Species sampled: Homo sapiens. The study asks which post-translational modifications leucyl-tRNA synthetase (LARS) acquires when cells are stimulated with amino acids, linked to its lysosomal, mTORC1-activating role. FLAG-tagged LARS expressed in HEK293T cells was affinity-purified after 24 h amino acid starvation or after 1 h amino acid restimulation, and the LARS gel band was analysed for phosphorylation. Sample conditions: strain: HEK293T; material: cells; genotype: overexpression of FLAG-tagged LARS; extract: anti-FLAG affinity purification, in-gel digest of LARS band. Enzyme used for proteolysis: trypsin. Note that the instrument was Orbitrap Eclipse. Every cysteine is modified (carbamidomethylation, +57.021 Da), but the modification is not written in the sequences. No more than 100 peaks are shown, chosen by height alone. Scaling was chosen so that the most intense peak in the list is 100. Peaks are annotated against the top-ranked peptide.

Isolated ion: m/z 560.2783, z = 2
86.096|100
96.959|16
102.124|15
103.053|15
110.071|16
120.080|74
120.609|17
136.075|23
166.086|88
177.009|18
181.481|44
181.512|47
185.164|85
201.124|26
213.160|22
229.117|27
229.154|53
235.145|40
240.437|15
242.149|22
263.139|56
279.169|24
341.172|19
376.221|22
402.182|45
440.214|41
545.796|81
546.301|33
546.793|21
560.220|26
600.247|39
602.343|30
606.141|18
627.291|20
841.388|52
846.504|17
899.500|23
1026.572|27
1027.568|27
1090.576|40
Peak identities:
* 166.086 = y1
* 279.169 = y2
* 242.149 = b2
* 402.182 = b3
* 627.291 = b5
* 841.388 = b7
* 440.214 = internal PQVD
* 86.096 = Imm-L/I
* 120.080 = Imm-F
Potential peptides:
* LQCPQVDLF [almost certain, 99%]
Mods: only the fixed ones | Monoisotopic mass: 1118.5430 Da | Intensity explained: 33% | Cleavages seen: 5 of 8 | Species: Homo sapiens | Observed mass: 1118.542 Da | Specificity: one end was not made by the enzyme